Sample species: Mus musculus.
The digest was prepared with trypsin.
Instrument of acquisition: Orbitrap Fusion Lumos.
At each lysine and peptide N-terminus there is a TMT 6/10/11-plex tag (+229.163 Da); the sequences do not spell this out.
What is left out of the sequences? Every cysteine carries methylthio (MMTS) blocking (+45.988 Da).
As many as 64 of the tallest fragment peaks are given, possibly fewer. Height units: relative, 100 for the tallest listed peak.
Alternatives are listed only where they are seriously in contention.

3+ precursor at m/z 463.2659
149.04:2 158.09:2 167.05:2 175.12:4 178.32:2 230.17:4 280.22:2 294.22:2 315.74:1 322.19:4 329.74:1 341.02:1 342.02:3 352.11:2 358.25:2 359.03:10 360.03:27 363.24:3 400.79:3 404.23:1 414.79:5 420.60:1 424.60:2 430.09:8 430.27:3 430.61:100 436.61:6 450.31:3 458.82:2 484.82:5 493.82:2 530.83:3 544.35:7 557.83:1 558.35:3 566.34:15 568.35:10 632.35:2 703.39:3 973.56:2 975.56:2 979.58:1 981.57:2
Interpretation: KAGLAS[+79.9663]FR
How sure: secure
Modified residues: phosphorylation on S6
Chemical formula: C54[13C]8H105N14[15N]2O17P
Calculated mass: 1386.7790 Da
Cleavages seen: 7 of 7
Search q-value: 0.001
Protein match: Obscurin (Obscn, A2AAJ9)
Residues: 8368-8375
Measured neutral mass: 1386.776 Da
Stretches of unproven order: none
Fragment matches:
149.04 2 ?
158.09 2 y1-17
167.05 2 ?
175.12 4 y1
178.32 2 ?
230.17 4 cleaved tag
280.22 2 ?
294.22 2 b1^2+
315.74 1 ?
322.19 4 y2
329.74 1 b2^2+
341.02 1 ?
342.02 3 ?
352.11 2 ?
358.25 2 b3^2+
359.03 10 ?
360.03 27 ?
363.24 3 ?
400.79 3 ?
404.23 1 ?
414.79 5 b4^2+
420.60 1 ?
424.60 2 ?
430.09 8 ?
430.27 3 ?
430.61 100 precursor-98^3+
436.61 6 ?
450.31 3 b5^2+
458.82 2 ?
484.82 5 b6-98^2+
493.82 2 ?
530.83 3 ?
544.35 7 ?
557.83 1 ?
558.35 3 b7-98^2+
566.34 15 ?
568.35 10 ?
632.35 2 y6-98
703.39 3 y7-98
973.56 2 ?
975.56 2 ?
979.58 1 ?
981.57 2 ?